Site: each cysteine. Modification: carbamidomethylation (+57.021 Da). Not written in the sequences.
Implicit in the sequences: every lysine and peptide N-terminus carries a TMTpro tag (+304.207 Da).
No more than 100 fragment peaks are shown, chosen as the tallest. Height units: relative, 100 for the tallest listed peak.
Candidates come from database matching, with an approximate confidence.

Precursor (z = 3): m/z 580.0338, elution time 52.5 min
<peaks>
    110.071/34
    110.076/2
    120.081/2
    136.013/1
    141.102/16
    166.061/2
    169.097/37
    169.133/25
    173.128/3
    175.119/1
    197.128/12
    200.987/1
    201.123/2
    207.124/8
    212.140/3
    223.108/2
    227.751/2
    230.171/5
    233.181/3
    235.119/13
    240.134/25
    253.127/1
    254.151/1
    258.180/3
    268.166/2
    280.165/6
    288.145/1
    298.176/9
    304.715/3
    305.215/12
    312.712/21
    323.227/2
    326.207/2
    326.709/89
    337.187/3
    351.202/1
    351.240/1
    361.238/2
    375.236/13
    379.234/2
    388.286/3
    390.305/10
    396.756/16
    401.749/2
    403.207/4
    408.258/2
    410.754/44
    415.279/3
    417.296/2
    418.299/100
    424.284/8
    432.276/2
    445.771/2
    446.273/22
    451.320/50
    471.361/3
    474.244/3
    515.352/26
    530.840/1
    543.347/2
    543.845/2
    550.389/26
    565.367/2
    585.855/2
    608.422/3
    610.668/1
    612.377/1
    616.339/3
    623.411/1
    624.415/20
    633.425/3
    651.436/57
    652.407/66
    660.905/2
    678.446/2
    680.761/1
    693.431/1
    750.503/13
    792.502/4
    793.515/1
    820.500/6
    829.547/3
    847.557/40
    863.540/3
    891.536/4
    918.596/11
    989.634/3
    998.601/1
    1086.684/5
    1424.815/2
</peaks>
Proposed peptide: LPHPAAPVTVK
Certainty: confident, 99%
Modified residues: only the fixed ones
Theoretical neutral mass: 1737.0798 Da
Intensity explained: 88%
Cleavages seen: 10 of 10
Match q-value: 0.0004
Protein's organism: Homo sapiens
Order taken from the database: none
Annotation: 451.320 y1+ +K; 550.389 y2+ +V; 651.436 y3+ +T; 750.503 y4+ +V; 847.557 y5+ +P; 424.284 y5++; 918.596 y6+ +A; 989.634 y7+ +A; 1086.684 y8+ +P; 543.845 y8++; 612.377 y9++ +H; 660.905 y10++ +P; 418.299 b1+ +L; 515.352 b2+ +P; 652.407 b3+ +H; 326.709 b3++; 375.236 b4++ +P; 820.500 b5+ +A; 410.754 b5++; 891.536 b6+ +A; 446.273 b6++; 633.425 y3-H2O+; 829.547 y5-H2O+; 415.279 y5-H2O++; 401.749 b5-H2O++; 585.855 b9-H2O++; 390.305 a1+; 624.415 a3+; 792.502 a5+; 863.540 a6+; 141.102 internal-PA-CO; 169.097 internal-PA; 169.133 internal-PV-CO; 173.128 internal-VT-CO; 197.128 internal-PV; 201.123 internal-VT; 207.124 internal-PH-CO; 235.119 internal-PH; 240.134 internal-PAA; 268.166 internal-APV; 280.165 internal-PVT-H2O; 298.176 internal-PVT; 337.187 internal-PAAP; 403.207 internal-PHPA; 474.244 internal-PHPAA; 110.071 immonium H; 305.215 intact tag

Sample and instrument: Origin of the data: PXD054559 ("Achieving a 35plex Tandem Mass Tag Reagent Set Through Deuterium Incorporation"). In terms of species, the sample is from Homo sapiens. The sample: material: cells. Digestion was done with trypsin. Peptide fragmentation: HCD.